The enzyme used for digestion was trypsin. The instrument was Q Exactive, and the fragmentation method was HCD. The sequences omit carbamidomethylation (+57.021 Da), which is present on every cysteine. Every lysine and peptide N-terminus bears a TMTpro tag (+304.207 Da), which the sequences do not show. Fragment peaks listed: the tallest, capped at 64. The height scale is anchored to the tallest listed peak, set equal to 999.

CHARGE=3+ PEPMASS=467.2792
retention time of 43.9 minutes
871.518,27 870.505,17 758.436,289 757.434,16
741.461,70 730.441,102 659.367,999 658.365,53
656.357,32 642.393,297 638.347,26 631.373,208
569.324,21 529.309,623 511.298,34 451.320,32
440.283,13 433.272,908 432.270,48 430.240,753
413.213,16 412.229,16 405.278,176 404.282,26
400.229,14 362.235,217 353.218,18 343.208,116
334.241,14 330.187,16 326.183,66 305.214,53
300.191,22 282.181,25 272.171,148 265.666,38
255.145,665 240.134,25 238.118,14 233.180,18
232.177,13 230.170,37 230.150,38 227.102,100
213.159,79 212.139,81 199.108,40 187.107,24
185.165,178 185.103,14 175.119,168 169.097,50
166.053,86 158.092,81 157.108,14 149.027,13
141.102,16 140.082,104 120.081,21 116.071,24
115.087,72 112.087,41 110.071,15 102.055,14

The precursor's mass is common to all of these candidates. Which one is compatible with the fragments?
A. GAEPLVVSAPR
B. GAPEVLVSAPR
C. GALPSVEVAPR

It's B: GAPEVLVSAPR. In terms of matched b and y ions, the counts are 10 for A, 13 for B and 7 for C.

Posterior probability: 0.99
Marked peaks:
102.055  Imm-E
112.087  Imm-R-NH3
141.102  int AP-CO
157.108  y1-H2O
158.092  y1-NH3
169.097  int AP
175.119  y1
185.165  int VL-CO
187.107  int VS
199.108  int PE-CO
213.159  int VL
227.102  int PE
255.145  y2-NH3
272.171  y2
282.181  int LVS-H2O
300.191  int LVS
305.214  tag ion
326.183  y3-NH3
334.241  a1
343.208  y3
362.235  b1
405.278  a2
412.229  y4-H2O
413.213  y4-NH3
430.240  y4
433.272  b2
511.298  y5-H2O
529.309  y5
631.373  a4
642.393  y6
659.367  b4
730.441  a5
741.461  y7
758.436  b5
870.505  y8
871.518  b6